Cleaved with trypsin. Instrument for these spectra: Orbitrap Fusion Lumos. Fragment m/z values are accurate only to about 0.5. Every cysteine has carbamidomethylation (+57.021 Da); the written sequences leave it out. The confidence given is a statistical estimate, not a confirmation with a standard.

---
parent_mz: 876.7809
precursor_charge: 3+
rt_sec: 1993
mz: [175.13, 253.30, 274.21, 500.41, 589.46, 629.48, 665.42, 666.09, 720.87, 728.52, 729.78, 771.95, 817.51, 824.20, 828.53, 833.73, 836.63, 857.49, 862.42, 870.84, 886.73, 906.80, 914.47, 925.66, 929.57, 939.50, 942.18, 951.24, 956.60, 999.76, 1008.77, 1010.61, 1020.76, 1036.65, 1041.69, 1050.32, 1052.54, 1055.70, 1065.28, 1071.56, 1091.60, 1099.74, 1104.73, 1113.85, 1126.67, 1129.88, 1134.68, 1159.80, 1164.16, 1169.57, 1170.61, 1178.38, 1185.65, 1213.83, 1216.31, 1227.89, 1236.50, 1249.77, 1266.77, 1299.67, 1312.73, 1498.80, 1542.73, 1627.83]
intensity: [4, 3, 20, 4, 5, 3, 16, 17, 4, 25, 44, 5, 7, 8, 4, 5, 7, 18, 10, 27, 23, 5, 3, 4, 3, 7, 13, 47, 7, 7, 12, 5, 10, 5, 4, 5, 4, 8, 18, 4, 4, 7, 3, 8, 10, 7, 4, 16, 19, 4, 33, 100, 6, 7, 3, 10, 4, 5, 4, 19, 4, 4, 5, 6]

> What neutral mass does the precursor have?
2627.321 Da, obtained as 3 × (m/z − 1.00728).

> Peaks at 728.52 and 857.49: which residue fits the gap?
It works out to 128.97, which fits glutamate (E) (residue mass 129.04).

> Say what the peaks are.
175.13 -> y1; 274.21 -> y2; 589.46 -> y5; 817.51 -> y7; 665.42 -> y11^2; 729.78 -> y12^2; 886.73 -> y15^2; 951.24 -> y16^2; 1008.77 -> y17^2; 1065.28 -> y18^2; 1129.88 -> y19^2; 500.41 -> b4; 728.52 -> b6; 857.49 -> b7; 1170.61 -> b10; 1299.67 -> b11; 1542.73 -> b13; 771.95 -> b13^2; 828.53 -> b14^2; 906.80 -> b15^2; 1020.76 -> b17^2; 1113.85 -> b19^2; 1178.38 -> b20^2; 1227.89 -> b21^2; 1126.67 -> y10-17; 1312.73 -> y11-17; 942.18 -> y16-18^2; 253.30 -> b2-17; 1104.73 -> b19-18^2; 870.84 -> parent-18^3

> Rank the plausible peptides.
IRTELDEPTDEWGIRVESVEVR
How sure: secure, 99%
Lower-ranked matches: none found